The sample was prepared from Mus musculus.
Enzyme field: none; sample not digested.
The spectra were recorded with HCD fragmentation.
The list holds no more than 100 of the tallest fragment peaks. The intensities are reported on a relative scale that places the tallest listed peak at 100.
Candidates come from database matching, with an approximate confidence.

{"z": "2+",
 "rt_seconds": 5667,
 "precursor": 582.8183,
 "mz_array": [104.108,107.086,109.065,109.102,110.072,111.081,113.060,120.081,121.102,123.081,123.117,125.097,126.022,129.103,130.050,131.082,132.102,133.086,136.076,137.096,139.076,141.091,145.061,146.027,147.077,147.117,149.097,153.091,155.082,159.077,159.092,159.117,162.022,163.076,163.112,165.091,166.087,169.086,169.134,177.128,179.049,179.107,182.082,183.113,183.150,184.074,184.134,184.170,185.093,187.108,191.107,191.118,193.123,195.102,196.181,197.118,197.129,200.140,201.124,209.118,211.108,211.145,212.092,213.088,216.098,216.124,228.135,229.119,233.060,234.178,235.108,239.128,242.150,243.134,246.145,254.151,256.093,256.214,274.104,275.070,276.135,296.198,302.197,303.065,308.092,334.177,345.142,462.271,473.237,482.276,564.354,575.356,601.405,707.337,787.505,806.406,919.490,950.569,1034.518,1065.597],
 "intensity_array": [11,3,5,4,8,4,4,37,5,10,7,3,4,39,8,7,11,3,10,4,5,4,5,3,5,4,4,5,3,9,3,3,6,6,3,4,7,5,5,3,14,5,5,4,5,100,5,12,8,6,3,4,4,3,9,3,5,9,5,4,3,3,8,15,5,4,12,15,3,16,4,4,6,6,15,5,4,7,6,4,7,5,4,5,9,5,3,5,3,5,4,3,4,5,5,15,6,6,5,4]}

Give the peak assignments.
- 132.10: y(1) +L
- 246.15: y(2) +N
- 159.08: b(2) +AS
- 274.10: b(3) +D
- 345.14: b(4) +A
- 473.24: b(5) +K
- 707.34: b(7) +SF
- 806.41: b(8) +V
- 919.49: b(9) +L
- 228.14: y(2)-H2O
- 229.12: y(2)-NH3
- 256.09: b(3)-H2O
- 131.08: a(2)
- 120.08: immonium F

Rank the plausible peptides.
ASDAKSFVLNL (confidence 99%)

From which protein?
Galectin-1 (Lgals1, P16045), residues 25 to 35.

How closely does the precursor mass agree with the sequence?
By calculation the m/z is 582.8166, which means an error of +2.9 ppm.

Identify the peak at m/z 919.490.
m/z: 919.490 | Ion: b(9) | Description: the first 9 residues (ASDAKSFVL), charge 1+